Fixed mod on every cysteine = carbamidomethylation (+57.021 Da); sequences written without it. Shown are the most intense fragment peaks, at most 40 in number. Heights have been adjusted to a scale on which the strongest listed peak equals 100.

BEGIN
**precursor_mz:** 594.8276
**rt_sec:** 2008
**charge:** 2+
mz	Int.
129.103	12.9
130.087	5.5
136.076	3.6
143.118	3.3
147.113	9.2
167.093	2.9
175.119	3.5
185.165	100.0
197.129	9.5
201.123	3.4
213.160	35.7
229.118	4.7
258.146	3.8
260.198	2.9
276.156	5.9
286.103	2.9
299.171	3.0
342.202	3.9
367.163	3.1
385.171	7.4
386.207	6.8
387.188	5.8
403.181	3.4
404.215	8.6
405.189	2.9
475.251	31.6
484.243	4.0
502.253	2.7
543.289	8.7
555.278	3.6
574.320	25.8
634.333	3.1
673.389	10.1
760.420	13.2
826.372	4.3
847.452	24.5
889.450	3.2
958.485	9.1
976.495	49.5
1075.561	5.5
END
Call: LVESSVVAQEK 99%
Mods: none; Calculated monoisotopic mass: 1187.6398 Da; Error: +0.7 ppm; Backbone bonds with an ion: 10 of 10; Source protein: Uncharacterized protein (GEV33_013945, A0A8J6L5X4); Organism: Tenebrio molitor; Order not shown by the fragments: none
Assignments:
m/z 129.103: y1-18
m/z 130.087: y1-17
m/z 147.113: y1
m/z 185.165: a2
m/z 201.123: internal-VE-28
m/z 213.160: b2
m/z 229.118: internal-VE
m/z 258.146: y2-18
m/z 276.156: y2
m/z 299.171: internal-VAQ
m/z 342.202: b3
m/z 386.207: y3-18
m/z 387.188: y3-17
m/z 403.181: internal-VESS
m/z 404.215: y3
m/z 475.251: y4
m/z 574.320: y5
m/z 673.389: y6
m/z 760.420: y7
m/z 847.452: y8
m/z 958.485: y9-18
m/z 976.495: y9
m/z 1075.561: y10

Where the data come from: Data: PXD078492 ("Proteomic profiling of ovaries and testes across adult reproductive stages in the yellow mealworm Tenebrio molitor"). Sample source (organism): Tenebrio molitor. The protein sample was treated with trypsin for digestion. Mass spectrometer: Q Exactive HF. Fragmentation method: HCD.